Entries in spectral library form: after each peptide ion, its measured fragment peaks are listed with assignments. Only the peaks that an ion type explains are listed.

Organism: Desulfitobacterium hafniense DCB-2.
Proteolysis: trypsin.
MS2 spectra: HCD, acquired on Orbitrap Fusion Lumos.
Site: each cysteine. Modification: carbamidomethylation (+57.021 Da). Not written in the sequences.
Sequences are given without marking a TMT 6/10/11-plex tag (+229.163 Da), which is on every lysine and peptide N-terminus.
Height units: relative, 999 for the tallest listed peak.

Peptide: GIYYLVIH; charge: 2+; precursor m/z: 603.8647
(110.072 262) immonium H
(156.078 999) y1
(269.164 220) y2
(563.345 808) b3
(698.413 405) a4
(726.410 947) b4
(839.495 760) b5
(938.565 303) b6
P(correct): 99%

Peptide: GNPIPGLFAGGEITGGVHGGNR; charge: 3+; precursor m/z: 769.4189
(110.072 102) immonium H
(120.082 281) immonium F
(155.082 186) internal PG
(175.120 80) y1
(244.094 57) internal GGE
(268.167 272) internal IPG
(270.637 103) y5²⁺
(373.243 78) a2
(401.238 856) b2
(403.208 176) y4
(415.237 68) internal PGLF
(427.718 67) y9²⁺
(498.292 268) b3
(523.241 64) y5-NH3
(540.268 162) y5
(583.382 360) a4
(611.377 999) b4
(696.358 62) y7
(753.380 234) y8
(765.452 327) b6
(850.542 102) a7
(854.429 447) y9
(878.537 314) b7
(967.513 205) y10
(1025.607 72) b8
(1153.579 81) y12
(1210.600 328) y13
(1281.639 160) y14
(1282.641 161) y14 M+1
P(correct): 99%

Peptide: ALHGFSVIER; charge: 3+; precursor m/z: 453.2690
(110.072 758) immonium H
(120.082 174) immonium F
(158.094 42) y1-NH3
(159.114 57) internal SV-CO
(175.121 266) y1
(177.104 87) internal GF-CO
(187.109 45) internal SV
(195.089 27) internal HG
(205.099 36) internal GF
(215.141 32) internal IE-CO
(230.172 109) tag ion
(243.136 53) internal IE
(273.215 105) a1
(274.121 50) internal GFS-H2O
(276.181 421) b3²⁺
(287.138 90) y2-NH3
(292.132 60) internal GFS
(301.210 510) b1
(304.164 58) y2
(304.693 198) b4²⁺
(386.300 188) a2
(400.223 65) y3-NH3
(412.738 98) b6-H2O²⁺
(414.295 999) b2
(417.249 135) y3
(421.744 42) b6²⁺
(516.318 100) y4
(523.360 46) a3
(551.356 65) b3
(603.351 335) y5
(608.377 79) b4
(750.420 124) y6
(807.442 286) y7
P(correct): 99%

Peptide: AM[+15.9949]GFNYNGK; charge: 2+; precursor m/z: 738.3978
(120.082 71) immonium F
(230.172 999) tag ion
(273.215 293) a1
(301.211 286) b1
(376.281 138) y1
(384.250 103) b2-CH4SO
(433.303 252) y2
(441.272 134) b3-CH4SO
(547.347 231) y3
(588.342 147) b4-CH4SO
(702.386 288) b5-CH4SO
(706.399 516) prec-CH4SO²⁺
(710.412 187) y4
(824.456 166) y5
(865.450 105) b6-CH4SO
(971.526 84) y6
(979.494 135) b7-CH4SO
(1028.547 217) y7
(1111.585 202) y8-CH4SO
P(correct): 99%

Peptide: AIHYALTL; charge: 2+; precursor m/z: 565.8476
(110.072 209) immonium H
(132.103 26) y1
(136.077 683) immonium Y
(157.135 13) internal AL-CO
(185.130 11) internal AL
(207.114 34) internal YA-CO
(215.141 63) y2-H2O
(230.172 53) tag ion
(233.151 94) y2
(235.110 42) internal YA
(273.215 32) a1
(286.178 10) internal ALT
(301.132 13) internal HY
(301.210 186) b1
(328.226 17) y3-H2O
(357.714 459) b4²⁺
(386.300 83) a2
(393.232 373) b5²⁺
(414.295 568) b2
(449.775 12) b6²⁺
(491.294 21) b7-H2O²⁺
(523.360 126) a3
(551.355 999) b3
(686.424 42) a4
(714.419 117) b4
(757.462 17) a5
(785.457 112) b5
(898.541 12) b6
P(correct): 99%

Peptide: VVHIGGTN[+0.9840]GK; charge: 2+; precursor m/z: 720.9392
(110.072 245) immonium H
(223.157 149) internal HI-CO
(230.172 809) tag ion
(237.136 125) internal VH
(251.152 92) internal HI
(301.246 428) a1
(329.242 671) b1
(350.221 53) internal VHI
(376.279 103) y1
(400.315 100) a2
(428.311 577) b2
(433.301 999) y2
(537.376 183) a3
(548.329 166) y3
(565.371 635) b3
(649.380 58) y4
(650.461 71) a4
(678.455 155) b4
(706.399 94) y5
(735.476 60) b5
(763.421 463) y6
(876.505 319) y7
(893.548 42) b7
(1008.575 193) b8
(1013.565 169) y8
(1112.636 86) y9
P(correct): 99%